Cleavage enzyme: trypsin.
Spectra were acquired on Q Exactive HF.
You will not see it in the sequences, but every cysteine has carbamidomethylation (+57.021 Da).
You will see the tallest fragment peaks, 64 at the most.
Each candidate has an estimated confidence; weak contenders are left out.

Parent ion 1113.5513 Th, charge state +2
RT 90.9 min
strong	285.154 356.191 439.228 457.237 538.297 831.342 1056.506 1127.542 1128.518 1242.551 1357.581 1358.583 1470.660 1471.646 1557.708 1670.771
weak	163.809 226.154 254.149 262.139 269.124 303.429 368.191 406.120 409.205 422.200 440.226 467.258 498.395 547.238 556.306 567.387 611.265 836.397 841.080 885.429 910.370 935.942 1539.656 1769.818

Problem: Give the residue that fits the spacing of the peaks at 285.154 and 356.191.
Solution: Peak-to-peak difference 71.037; matches alanine (A), residue mass 71.037.

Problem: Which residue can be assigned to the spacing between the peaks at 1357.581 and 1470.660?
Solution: The residue matching the gap of 113.079 is leucine or isoleucine (L/I), residue mass 113.084.

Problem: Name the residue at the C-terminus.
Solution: Lysine, written K.

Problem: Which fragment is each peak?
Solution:
y2 +DK: 262.139
y3 +F: 409.205
y5 +SD: 611.265
y7 +GY: 831.342
y9 +PK: 1056.506
y10 +A: 1127.542
y11 +D: 1242.551
y12 +D: 1357.581
y13 +L: 1470.660
y14 +S: 1557.708
y15 +I: 1670.771
y16 +V: 1769.818
y16++: 885.429
y17++ +T: 935.942
b3 +AVN: 285.154
b4 +A: 356.191
b5 +T: 457.237
b6 +V: 556.306
y14-H2O: 1539.656
b5-H2O: 439.228
b6-H2O: 538.297
int(PK): 226.154
y12 M+1: 1358.583

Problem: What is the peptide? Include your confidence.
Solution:
1. AVNATVISLDDAPKGYSDFDK (near certain, 99%)

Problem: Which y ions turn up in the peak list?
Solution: y2, y3, y5, y7, y9, y10, y11, y12, y13, y14, y15, y16 and y17.